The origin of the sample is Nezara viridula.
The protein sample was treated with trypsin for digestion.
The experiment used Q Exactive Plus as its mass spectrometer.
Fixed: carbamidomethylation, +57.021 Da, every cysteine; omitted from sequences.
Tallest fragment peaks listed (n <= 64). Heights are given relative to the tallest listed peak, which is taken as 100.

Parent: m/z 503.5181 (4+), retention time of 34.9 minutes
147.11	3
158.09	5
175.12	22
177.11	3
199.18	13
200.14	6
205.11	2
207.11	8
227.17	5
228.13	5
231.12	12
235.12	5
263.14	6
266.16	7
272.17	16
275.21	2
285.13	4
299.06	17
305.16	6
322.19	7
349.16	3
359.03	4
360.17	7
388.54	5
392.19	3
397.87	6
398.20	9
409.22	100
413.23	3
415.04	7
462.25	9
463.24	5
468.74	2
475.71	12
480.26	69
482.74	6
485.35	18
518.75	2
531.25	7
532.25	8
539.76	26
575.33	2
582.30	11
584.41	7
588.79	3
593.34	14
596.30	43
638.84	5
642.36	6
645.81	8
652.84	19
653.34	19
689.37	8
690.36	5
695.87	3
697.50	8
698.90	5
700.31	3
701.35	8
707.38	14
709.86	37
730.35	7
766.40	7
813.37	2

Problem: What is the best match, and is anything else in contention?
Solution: KHFSTEPHNLLNLASFR (confidence 99%)

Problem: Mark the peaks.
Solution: 158.09 = y1-NH3 | 175.12 = y1 | 199.18 = int LL-CO | 200.14 = int NL-CO | 205.11 = y3²⁺ | 227.17 = int LL | 228.13 = int NL | 235.12 = int PH | 266.16 = b2 | 285.13 = int HF | 305.16 = y2-NH3 | 322.19 = y2 | 349.16 = int PHN | 360.17 = b9³⁺ | 392.19 = y3-NH3 | 397.87 = b10³⁺ | 409.22 = y3 | 413.23 = b3 | 462.25 = y4-H2O | 480.26 = y4 | 482.74 = b8²⁺ | 531.25 = b9-NH3²⁺ | 539.76 = b9²⁺ | 575.33 = y5-H2O | 593.34 = y5 | 596.30 = b10²⁺ | 652.84 = b11²⁺ | 653.34 = b11²⁺+i | 689.37 = y6-H2O | 701.35 = b12-NH3²⁺ | 707.38 = y6 | 709.86 = b12²⁺ | 730.35 = b6 | 766.40 = b13²⁺

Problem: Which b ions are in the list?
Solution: b2, b3, b6, b8, b9, b10, b11, b12 and b13.